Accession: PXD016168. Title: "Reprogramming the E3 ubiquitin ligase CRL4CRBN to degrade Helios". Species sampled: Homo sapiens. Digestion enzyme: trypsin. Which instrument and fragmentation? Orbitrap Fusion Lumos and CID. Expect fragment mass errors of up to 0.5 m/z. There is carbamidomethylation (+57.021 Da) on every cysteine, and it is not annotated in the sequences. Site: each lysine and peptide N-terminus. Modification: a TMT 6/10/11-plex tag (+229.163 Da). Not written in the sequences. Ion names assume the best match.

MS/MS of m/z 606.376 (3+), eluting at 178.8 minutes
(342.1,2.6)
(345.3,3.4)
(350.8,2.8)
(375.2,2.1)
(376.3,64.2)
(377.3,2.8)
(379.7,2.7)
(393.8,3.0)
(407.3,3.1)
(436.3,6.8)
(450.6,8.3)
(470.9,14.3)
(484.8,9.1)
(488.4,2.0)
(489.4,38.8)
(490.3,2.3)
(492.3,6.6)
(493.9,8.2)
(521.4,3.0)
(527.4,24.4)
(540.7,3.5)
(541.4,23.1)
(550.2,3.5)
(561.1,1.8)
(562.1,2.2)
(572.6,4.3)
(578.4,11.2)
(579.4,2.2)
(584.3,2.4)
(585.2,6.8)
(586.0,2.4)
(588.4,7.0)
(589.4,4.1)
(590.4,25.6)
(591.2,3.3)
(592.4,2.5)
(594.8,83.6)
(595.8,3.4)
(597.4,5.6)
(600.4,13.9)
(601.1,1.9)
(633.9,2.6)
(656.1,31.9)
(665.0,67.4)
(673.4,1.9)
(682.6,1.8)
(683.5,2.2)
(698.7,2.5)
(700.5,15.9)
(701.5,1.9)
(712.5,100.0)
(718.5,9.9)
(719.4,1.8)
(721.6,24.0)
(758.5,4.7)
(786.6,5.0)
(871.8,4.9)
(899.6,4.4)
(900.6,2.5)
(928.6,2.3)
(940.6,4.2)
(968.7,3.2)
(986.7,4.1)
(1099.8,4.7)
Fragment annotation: y1 376.3 | y2 489.4 | y3 590.4 | y4 718.5 | b4 673.4 | b5 786.6 | b6 899.6 | b6(2+) 450.6 | b7 986.7 | b7(2+) 493.9 | b8 1099.8 | b10(2+) 665.0 | b11(2+) 721.6 | y4-H2O 700.5 | b3-H2O 527.4 | b7-H2O(2+) 484.8 | b8-H2O(2+) 541.4 | b10-H2O(2+) 656.1 | b11-H2O(2+) 712.5 | a5 758.5 | precursor-H2O(3+) 600.4 | y1 iso1 377.3 | y2 iso1 490.3 | y3 iso1 591.2 | y4-H2O iso1 701.5 | y4 iso1 719.4
Best match: TVS[Formyl]QIISLQTLK [weak, 40%]; T[Formyl]VSQIISLQTLK [very weak, 35%]; TVSQIIS[Formyl]LQTLK [very weak, 10%]
Source protein: Ribosomal L1 domain-containing protein 1 (RSL1D1, O76021)
Protein positions: 125-136
Protein's organism: Homo sapiens